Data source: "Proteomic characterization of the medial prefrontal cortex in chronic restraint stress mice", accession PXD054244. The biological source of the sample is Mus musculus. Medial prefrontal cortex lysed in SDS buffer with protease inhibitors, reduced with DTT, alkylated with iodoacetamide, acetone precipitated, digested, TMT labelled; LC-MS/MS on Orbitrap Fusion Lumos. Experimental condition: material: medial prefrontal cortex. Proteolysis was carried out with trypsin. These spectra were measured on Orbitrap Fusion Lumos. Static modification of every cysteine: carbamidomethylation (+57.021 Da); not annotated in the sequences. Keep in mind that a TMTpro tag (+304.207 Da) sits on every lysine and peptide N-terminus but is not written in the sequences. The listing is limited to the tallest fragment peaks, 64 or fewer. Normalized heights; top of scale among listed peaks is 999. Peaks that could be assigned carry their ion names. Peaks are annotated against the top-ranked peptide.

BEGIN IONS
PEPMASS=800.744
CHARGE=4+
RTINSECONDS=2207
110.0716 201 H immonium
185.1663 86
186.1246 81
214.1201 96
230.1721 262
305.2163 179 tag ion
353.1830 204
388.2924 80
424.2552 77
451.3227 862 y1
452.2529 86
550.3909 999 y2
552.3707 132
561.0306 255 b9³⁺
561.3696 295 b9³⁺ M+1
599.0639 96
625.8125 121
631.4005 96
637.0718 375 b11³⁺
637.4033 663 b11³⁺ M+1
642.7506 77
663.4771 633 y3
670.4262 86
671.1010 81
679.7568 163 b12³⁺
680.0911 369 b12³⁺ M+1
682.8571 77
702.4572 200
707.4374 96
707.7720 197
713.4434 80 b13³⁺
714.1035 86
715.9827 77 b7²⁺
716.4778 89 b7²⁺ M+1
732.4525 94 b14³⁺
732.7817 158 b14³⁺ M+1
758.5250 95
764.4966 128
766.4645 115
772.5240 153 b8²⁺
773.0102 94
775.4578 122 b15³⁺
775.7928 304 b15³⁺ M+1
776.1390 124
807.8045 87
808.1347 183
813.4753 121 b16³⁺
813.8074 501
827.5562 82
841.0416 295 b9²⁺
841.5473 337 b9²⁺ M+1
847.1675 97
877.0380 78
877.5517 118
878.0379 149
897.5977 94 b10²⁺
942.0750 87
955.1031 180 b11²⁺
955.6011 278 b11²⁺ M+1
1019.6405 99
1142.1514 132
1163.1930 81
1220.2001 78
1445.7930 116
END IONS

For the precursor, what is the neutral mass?
Taking the proton mass 1.00728 off the m/z and then multiplying by 4 gives 3198.947 Da.

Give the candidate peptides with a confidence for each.
VKLERPVIHIDQTGENVIVK
How sure: 99%

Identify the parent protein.
Amine oxidase [flavin-containing] B (Maob, Q8BW75), residues 229 to 248.

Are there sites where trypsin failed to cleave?
The enzyme failed to cut after K2, giving a count of 1.

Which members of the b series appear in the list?
b7, b8, b9, b10, b11, b12, b13, b14, b15 and b16.

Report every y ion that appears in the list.
y1, y2 and y3.